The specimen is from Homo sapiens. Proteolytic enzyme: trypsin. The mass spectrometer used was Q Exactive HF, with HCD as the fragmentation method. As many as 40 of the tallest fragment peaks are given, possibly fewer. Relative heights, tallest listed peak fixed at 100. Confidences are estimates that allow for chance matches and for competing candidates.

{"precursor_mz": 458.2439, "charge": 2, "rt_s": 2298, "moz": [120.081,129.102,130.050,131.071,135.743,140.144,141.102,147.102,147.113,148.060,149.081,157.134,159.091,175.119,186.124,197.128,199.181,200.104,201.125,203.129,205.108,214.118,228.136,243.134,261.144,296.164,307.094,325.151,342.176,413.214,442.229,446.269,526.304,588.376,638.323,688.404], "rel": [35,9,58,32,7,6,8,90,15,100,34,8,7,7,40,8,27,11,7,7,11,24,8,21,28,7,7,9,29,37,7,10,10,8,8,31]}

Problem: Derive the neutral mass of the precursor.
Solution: The calculation (m/z − 1.00728) × 2 returns 914.473 Da.

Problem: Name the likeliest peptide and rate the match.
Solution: NVQALEIE
Certainty: 99%

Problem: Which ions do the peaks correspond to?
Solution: 130.050: y1-H2O, 148.060: y1, 186.124: a2, 200.104: internal QA, 214.118: b2, 228.136: internal VQ, 243.134: y2-H2O, 261.144: y2, 325.151: b3-NH3, 342.176: b3, 413.214: b4, 442.229: internal QALE, 526.304: b5

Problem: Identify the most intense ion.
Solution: m/z 148.060 is assigned as y1, that is, the last residue (E), charge 1+.

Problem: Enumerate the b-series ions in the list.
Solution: b2, b3, b4 and b5.

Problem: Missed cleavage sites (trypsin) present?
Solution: No.

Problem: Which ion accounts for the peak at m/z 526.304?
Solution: mz=526.304; ion=b5; description=the first 5 residues (NVQAL), charge 1+